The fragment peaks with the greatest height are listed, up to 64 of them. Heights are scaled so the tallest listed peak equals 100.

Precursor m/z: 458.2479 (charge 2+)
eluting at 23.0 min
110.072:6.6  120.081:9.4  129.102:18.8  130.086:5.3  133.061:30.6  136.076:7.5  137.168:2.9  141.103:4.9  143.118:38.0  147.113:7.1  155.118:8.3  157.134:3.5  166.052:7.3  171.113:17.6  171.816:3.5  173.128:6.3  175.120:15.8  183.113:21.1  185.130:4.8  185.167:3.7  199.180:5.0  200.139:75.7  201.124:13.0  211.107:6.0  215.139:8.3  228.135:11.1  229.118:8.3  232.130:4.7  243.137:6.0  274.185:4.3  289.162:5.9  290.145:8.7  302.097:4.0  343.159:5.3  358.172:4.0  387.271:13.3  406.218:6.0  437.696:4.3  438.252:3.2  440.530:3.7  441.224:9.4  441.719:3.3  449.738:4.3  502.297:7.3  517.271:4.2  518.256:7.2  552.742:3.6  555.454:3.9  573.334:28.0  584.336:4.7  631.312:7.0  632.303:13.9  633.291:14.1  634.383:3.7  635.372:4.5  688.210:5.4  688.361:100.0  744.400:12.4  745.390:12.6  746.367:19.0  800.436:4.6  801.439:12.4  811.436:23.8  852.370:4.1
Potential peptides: {"NLDADLVR": 0.99}
Modified residues: none
Chemical formula: C38H66N12O14
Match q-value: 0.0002
Protein: Putative RNA-binding protein 15B (RBM15B, Q8NDT2)
Order not shown by the fragments: none
Fragment assignments:
175.120  y1+
274.185  y2+
387.271  y3+
502.297  y4+
573.334  y5+
688.361  y6+
801.439  y7+
228.135  b2+
343.159  b3+
243.137  y4-NH3++
211.107  b2-NH3+
200.139  a2+
449.738  p-NH3++
302.097  DAD internal

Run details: The sample is from Homo sapiens. The study asks how the deubiquitinase JOSD2 promotes non-small cell lung cancer growth, and it identifies LKB1 as a substrate whose kinase activity JOSD2 suppresses. Recorded for this sample: material: cell lysate affinity pull-down. Protease used: trypsin. Instrument: Q Exactive Plus; fragmentation: HCD.